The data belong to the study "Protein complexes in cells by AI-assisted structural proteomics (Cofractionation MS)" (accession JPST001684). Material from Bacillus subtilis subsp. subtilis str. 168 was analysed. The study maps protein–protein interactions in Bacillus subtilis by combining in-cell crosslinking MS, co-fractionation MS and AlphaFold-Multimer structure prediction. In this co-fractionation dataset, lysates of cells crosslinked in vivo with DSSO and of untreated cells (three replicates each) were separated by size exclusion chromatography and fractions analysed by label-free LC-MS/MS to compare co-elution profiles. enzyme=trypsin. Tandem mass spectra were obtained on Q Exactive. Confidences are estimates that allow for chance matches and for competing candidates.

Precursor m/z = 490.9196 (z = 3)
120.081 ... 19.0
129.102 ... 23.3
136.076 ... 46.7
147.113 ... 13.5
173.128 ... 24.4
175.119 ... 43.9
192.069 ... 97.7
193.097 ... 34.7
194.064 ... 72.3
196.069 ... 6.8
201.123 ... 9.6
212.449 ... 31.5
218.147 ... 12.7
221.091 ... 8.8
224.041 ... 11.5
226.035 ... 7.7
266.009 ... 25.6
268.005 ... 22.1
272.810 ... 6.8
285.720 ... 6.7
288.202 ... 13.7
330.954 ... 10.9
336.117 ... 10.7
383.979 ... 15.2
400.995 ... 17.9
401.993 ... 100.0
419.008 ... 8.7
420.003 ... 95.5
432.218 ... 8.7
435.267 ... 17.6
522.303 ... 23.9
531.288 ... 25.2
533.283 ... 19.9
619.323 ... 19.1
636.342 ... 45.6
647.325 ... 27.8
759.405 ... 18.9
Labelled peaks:
120.081	F immonium
175.119	y1
288.202	y2
435.267	y3
522.303	y4
533.283	b5
619.323	y5-NH3
636.342	y5
647.325	b6
Possible sequences:
- FRGTANSTNSFLR: 99%
Modifications: none; Formula: C63H99N21O20; Mass error: -0.4 ppm; Explained intensity: 23%; Backbone bonds with an ion: 7 of 12; Protein match: Multidrug resistance protein 3 (bmr3, P96712); Position in protein: 390-402; Stretches of unproven order: F1-A5, S7-T8